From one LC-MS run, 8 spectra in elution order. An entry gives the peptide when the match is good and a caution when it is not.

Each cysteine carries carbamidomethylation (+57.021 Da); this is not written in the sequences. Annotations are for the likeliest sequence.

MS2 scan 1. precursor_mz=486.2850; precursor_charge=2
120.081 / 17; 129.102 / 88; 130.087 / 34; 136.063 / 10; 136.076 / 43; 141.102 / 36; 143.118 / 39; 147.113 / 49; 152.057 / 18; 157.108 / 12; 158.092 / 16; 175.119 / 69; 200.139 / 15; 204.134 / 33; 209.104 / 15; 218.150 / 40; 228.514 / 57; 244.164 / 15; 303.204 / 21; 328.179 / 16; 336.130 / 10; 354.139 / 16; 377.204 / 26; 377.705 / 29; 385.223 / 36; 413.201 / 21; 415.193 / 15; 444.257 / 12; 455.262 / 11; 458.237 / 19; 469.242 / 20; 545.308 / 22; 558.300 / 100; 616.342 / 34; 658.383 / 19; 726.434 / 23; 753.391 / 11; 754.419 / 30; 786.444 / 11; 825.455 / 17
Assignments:
m/z 558.300: b5
m/z 129.102: y1-H2O
m/z 147.113: y1
m/z 218.150: y2
m/z 130.087: y1-NH3
m/z 754.419: b7
m/z 825.455: b8
m/z 328.179: b6^2
m/z 200.139: y2-H2O
m/z 444.257: b4
Suggested sequence: RISSNPVAK
Confidence in the match: near certain, 99%
Runners-up: none

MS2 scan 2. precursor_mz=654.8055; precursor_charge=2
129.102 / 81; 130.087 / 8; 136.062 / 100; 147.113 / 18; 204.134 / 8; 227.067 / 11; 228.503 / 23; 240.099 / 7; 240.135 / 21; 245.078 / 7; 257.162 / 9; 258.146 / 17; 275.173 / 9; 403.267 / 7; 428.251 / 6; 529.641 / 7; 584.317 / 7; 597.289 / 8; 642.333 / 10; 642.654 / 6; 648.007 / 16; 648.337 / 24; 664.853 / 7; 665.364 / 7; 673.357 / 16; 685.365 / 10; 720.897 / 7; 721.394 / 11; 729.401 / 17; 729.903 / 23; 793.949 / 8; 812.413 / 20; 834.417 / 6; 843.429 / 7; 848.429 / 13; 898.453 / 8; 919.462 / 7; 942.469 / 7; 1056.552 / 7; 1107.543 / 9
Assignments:
m/z 129.102: y1-H2O
m/z 812.413: y8
m/z 147.113: y1
m/z 130.087: y1-NH3
m/z 597.289: y6-NH3
m/z 240.099: b2
m/z 428.251: y4
Suggested sequence: (-17.03)-QQQEPTGEPSPK
Confidence in the match: very likely, 90%
Runners-up: none

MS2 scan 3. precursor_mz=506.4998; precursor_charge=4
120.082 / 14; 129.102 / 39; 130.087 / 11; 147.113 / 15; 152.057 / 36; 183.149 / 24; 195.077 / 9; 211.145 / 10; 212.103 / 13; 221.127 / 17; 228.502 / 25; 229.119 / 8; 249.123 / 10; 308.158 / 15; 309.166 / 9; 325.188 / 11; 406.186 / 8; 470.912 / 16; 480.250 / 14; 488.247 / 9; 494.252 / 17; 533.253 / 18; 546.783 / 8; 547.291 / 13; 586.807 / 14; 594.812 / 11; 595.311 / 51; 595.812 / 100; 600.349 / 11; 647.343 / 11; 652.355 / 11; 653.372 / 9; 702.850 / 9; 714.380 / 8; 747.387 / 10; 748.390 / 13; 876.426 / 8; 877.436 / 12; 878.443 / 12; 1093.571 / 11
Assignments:
m/z 494.252: b13^3
m/z 406.186: y3
m/z 714.380: b6
Suggested sequence: RELLSDTAHLNETHCAR
Confidence in the match: toss-up, 50%
Runners-up: NNGDAIVKFASCVDASGGLK, long shot, 15%; other, long shot, 35%

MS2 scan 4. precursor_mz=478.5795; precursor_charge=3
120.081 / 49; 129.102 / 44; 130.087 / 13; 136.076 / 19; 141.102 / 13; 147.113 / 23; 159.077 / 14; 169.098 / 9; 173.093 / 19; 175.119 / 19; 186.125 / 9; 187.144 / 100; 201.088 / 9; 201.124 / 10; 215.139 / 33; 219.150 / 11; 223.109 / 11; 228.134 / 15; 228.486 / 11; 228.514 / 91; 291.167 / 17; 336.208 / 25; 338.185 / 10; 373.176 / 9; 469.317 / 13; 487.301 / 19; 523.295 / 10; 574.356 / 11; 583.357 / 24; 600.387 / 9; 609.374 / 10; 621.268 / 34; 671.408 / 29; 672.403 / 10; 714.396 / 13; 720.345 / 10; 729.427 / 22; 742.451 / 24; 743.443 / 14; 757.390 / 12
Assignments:
m/z 129.102: y1-H2O
m/z 621.268: y5
m/z 583.357: b6
m/z 147.113: y1
m/z 469.317: b5
m/z 714.396: b7
m/z 130.087: y1-NH3
m/z 720.345: y6
m/z 169.098: b2-NH3
m/z 373.176: y3-H2O
m/z 186.125: b2
Suggested sequence: KGVAINMVTEEDK
Confidence in the match: near certain, 99%
Runners-up: none

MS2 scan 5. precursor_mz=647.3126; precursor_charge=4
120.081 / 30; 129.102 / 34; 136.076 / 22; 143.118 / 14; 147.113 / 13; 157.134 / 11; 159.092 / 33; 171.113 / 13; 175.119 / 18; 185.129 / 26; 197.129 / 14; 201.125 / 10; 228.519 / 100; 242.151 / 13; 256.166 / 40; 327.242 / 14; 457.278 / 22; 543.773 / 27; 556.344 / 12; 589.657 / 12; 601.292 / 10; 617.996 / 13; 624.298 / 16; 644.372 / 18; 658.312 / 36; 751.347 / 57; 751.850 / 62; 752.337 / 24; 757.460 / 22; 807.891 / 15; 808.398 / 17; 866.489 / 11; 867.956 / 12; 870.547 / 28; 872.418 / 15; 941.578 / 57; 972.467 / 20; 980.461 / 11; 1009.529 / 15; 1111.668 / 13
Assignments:
m/z 751.850: y12^2 13C
m/z 751.347: y12^2
m/z 658.312: y11^2
m/z 159.092: immonium W
m/z 120.081: immonium F
m/z 543.773: y9^2
m/z 972.467: b9
m/z 175.119: y1
m/z 808.398: y13^2 13C
m/z 872.418: y14^2
m/z 807.891: y13^2
m/z 980.461: y16^2
m/z 601.292: y10^2
Suggested sequence: KALDQASEEIWNDFREAAEAHR
Confidence in the match: very likely, 90%
Runners-up: none

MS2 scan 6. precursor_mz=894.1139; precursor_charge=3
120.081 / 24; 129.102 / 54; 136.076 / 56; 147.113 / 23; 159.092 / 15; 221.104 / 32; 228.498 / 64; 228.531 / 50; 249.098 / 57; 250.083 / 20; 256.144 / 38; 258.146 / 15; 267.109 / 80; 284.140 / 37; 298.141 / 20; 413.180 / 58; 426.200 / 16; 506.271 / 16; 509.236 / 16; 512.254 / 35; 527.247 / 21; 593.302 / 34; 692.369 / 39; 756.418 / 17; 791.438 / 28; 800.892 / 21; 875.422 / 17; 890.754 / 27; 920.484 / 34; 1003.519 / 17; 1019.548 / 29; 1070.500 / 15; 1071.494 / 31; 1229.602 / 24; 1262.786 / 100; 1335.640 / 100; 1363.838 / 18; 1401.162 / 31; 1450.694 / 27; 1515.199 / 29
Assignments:
m/z 136.076: immonium Y
m/z 692.369: y6
m/z 920.484: y8
m/z 593.302: y5
m/z 1019.548: y9
m/z 791.438: y7
m/z 120.081: immonium F
m/z 527.247: b10-H2O^2
m/z 506.271: y4
Suggested sequence: TDGSFVVHDIPSGSYVVEVVSPAYR
Confidence in the match: very likely, 90%
Runners-up: none

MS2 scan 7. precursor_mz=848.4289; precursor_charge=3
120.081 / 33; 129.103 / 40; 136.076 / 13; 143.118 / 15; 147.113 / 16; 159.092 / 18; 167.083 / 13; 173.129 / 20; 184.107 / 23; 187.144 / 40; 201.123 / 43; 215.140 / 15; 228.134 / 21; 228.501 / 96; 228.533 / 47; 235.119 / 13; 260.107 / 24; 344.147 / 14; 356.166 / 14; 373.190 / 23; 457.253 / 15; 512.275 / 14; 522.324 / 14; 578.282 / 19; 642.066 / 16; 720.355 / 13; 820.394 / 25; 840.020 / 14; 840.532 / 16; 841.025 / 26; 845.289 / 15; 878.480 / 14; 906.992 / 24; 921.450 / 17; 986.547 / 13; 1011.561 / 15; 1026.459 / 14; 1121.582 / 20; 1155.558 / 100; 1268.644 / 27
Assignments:
m/z 1155.558: y10
m/z 120.081: immonium F
m/z 1268.644: y11
m/z 260.107: b2
m/z 373.190: b3
m/z 578.282: y10^2
m/z 921.450: y8
m/z 457.253: y4
m/z 356.166: b3-NH3
Suggested sequence: QMLVNAFTEQILPHFSTEGPQR
Confidence in the match: very likely, 90%
Runners-up: none

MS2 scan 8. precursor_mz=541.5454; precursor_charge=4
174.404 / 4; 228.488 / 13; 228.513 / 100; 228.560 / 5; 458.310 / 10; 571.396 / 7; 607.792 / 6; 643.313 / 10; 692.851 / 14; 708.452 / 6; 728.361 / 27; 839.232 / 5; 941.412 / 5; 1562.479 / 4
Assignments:
m/z 728.361: b13^2
m/z 692.851: b12^2
m/z 458.310: y4
m/z 643.313: b11^2
m/z 571.396: y5
m/z 607.792: b10^2
m/z 708.452: y6
Suggested sequence: DRDSQRDLVEAVAHILGIR
Confidence in the match: very likely, 90%
Runners-up: none

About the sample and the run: The specimen is from Homo sapiens. The protease used was trypsin. Instrument and fragmentation method: Orbitrap Exploris 480, HCD.